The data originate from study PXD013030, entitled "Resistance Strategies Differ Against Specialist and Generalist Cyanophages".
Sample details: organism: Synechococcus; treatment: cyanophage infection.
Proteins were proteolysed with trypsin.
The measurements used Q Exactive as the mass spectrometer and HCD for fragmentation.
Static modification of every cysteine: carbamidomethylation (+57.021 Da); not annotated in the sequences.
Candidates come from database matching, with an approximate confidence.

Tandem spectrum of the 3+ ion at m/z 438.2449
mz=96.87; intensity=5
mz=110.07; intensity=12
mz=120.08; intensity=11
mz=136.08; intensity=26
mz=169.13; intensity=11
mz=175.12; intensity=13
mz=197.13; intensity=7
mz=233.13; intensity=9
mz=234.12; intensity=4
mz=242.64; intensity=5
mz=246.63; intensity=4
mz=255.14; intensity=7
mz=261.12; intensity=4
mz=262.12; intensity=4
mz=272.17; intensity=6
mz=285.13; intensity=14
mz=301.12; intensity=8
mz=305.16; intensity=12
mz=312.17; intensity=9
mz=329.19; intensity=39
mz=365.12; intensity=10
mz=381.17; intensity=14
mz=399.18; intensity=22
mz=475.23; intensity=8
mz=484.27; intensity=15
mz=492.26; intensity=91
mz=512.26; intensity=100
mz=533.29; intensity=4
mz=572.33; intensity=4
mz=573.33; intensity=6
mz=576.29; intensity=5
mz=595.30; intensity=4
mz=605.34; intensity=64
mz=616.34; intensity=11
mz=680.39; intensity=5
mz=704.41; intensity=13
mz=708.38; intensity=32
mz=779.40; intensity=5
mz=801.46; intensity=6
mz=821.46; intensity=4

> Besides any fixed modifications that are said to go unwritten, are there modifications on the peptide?
Negative.

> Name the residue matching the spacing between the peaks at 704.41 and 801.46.
A gap of 97.05 fits proline (P), residue mass 97.05.

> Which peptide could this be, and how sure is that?
- HFNIPVIYGPR	99%

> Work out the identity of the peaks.
immonium H 110.07
immonium F 120.08
immonium Y 136.08
int(PV-CO) 169.13
y1 175.12
int(PV) 197.13
int(FN-CO) 234.12
y4++ 246.63
y2-NH3 255.14
int(FN) 262.12
y2 272.17
b2 285.13
b5++ 305.16
y3-NH3 312.17
y3 329.19
b3-H2O 381.17
b3 399.18
y4-NH3 475.23
a4 484.27
y4 492.26
b4 512.26
y5 605.34
a6 680.39
y6 704.41
b6 708.38
y7 801.46
b7 821.46